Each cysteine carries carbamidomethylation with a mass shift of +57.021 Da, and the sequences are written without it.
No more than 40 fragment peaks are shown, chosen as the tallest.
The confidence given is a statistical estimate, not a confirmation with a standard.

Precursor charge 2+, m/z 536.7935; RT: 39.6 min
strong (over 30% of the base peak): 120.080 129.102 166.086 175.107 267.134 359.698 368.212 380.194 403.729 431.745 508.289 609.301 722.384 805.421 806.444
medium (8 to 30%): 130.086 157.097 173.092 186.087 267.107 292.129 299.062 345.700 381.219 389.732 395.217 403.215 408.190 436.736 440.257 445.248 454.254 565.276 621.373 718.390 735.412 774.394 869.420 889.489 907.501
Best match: KIEHLNATF (high, 99%)
Mods: none
Calculated mass: 1071.5713 Da
Error: +1.1 ppm
Matched intensity: 59%
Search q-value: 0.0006
From protein: Arf-GAP with dual PH domain-containing protein 1 (ADAP1, O75689)
Species: Homo sapiens
Neutral mass: 1071.572 Da
Cleavage: one end was not made by the enzyme
What each peak is: 166.086 -> y1; 267.134 -> y2; 508.289 -> b4; 621.373 -> b5; 735.412 -> b6; 368.212 -> b6++; 806.444 -> b7; 403.729 -> b7++; 907.501 -> b8; 454.254 -> b8++; 718.390 -> b6-NH3; 359.698 -> b6-NH3++; 395.217 -> b7-NH3++; 889.489 -> b8-H2O; 445.248 -> b8-H2O++; 173.092 -> internal AT; 186.087 -> internal NA; 267.107 -> internal EH; 380.194 -> internal IEH; 120.080 -> imm(F)

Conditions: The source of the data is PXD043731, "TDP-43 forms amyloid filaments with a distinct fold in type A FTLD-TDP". In terms of species, the sample is from Homo sapiens. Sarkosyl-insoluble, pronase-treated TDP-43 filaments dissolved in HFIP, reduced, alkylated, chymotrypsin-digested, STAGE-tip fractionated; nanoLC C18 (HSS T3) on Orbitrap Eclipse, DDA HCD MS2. The protein sample was treated with chymotrypsin for digestion. Which instrument and fragmentation? Orbitrap Eclipse and HCD.